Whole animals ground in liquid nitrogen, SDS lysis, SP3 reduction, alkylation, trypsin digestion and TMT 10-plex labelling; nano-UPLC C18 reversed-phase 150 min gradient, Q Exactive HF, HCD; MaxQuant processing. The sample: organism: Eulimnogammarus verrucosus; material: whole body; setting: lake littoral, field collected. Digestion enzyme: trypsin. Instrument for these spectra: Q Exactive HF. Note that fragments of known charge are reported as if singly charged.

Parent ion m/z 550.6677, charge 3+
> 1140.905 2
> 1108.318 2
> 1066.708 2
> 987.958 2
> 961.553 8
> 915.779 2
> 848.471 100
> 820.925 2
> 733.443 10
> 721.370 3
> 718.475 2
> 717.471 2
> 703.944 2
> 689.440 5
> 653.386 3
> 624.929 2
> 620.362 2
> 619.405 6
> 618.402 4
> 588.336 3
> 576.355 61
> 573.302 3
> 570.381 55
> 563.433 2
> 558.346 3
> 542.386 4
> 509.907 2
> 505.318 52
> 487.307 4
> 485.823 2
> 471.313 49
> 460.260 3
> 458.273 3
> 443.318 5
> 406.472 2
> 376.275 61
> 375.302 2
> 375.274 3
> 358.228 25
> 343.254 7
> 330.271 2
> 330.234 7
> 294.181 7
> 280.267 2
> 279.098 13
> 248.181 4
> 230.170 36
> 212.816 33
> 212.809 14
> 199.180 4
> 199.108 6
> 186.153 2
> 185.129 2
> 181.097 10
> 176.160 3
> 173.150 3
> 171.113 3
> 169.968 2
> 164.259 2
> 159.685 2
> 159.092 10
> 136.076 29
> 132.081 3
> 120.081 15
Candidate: [TMT6plex]-QLVYDLIAEK[TMT6plex]
Confidence in the match: 0.99
Modified residues: a TMT 6/10/11-plex tag on the N-terminus and a TMT 6/10/11-plex tag on K10 | Formula: C71[13C]8H130N14[15N]2O21 | Monoisotopic mass: 1648.9806 Da | Matched intensity: 73% | Bond coverage: 9 of 9 | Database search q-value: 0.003 | Order not shown by the fragments: none
Annotation:
> 1140.905 2 none
> 1108.318 2 none
> 1066.708 2 none
> 987.958 2 none
> 961.553 8 b(6)
> 915.779 2 none
> 848.471 100 b(5)
> 820.925 2 none
> 733.443 10 b(4)
> 721.370 3 none
> 718.475 2 none
> 717.471 2 none
> 703.944 2 none
> 689.440 5 y(4)
> 653.386 3 none
> 624.929 2 none
> 620.362 2 none
> 619.405 6 none
> 618.402 4 none
> 588.336 3 none
> 576.355 61 y(3)
> 573.302 3 none
> 570.381 55 b(3)
> 563.433 2 none
> 558.346 3 y(3)-H2O
> 542.386 4 a(3)
> 509.907 2 none
> 505.318 52 y(2)
> 487.307 4 y(2)-H2O
> 485.823 2 none
> 471.313 49 b(2)
> 460.260 3 none
> 458.273 3 none
> 443.318 5 a(2)
> 406.472 2 none
> 376.275 61 y(1)
> 375.302 2 none
> 375.274 3 none
> 358.228 25 b(1)
> 343.254 7 none
> 330.271 2 none
> 330.234 7 a(1)
> 294.181 7 none
> 280.267 2 none
> 279.098 13 internal-YD
> 248.181 4 none
> 230.170 36 intact tag
> 212.816 33 none
> 212.809 14 none
> 199.180 4 none
> 199.108 6 none
> 186.153 2 none
> 185.129 2 internal-IA
> 181.097 10 none
> 176.160 3 none
> 173.150 3 none
> 171.113 3 none
> 169.968 2 none
> 164.259 2 none
> 159.685 2 none
> 159.092 10 none
> 136.076 29 immonium Y
> 132.081 3 none
> 120.081 15 none